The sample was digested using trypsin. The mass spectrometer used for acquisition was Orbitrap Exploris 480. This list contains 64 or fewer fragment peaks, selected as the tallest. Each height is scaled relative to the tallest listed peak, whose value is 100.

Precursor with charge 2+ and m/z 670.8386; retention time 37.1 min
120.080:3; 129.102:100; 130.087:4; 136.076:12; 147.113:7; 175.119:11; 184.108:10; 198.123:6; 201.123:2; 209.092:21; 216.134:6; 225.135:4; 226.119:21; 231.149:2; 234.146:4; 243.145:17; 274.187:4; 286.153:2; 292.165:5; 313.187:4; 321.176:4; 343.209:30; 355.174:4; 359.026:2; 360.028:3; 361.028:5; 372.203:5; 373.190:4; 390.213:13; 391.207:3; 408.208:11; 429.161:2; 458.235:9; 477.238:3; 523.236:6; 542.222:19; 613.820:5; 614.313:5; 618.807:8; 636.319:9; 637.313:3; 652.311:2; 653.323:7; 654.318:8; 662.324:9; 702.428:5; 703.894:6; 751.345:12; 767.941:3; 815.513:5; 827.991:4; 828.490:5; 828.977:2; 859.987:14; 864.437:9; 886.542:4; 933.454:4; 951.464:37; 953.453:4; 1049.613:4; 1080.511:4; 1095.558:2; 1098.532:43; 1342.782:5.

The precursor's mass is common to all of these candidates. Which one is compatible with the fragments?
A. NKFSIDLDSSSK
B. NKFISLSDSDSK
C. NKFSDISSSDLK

It is A, NKFSIDLDSSSK. How many b and y ions does each candidate match? 13 for A, 8 for B and 9 for C.

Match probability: 99%
Assignments: 120.080 is immonium F, 129.102 is y1-H2O, 130.087 is y1-NH3, 147.113 is y1, 201.123 is internal SI, 216.134 is y2-H2O, 225.135 is b2-H2O, 226.119 is b2-NH3, 234.146 is y2, 243.145 is b2, 321.176 is y3, 372.203 is b3-H2O, 373.190 is b3-NH3, 390.213 is b3, 408.208 is y4, 458.235 is b8-H2O^2, 523.236 is y5, 613.820 is y11^2, 636.319 is y6, 662.324 is p-NH3^2, 751.345 is y7, 864.437 is y8, 951.464 is y9, 1080.511 is y10-H2O, 1098.532 is y10
Likely interfering peptide: YKPSKPIM[+15.9949]YALSNVVKR (3+), giving 175.119 is y1, 292.165 is b2, 702.428 is y6, 815.513 is y7, 886.542 is y8, 1049.613 is y9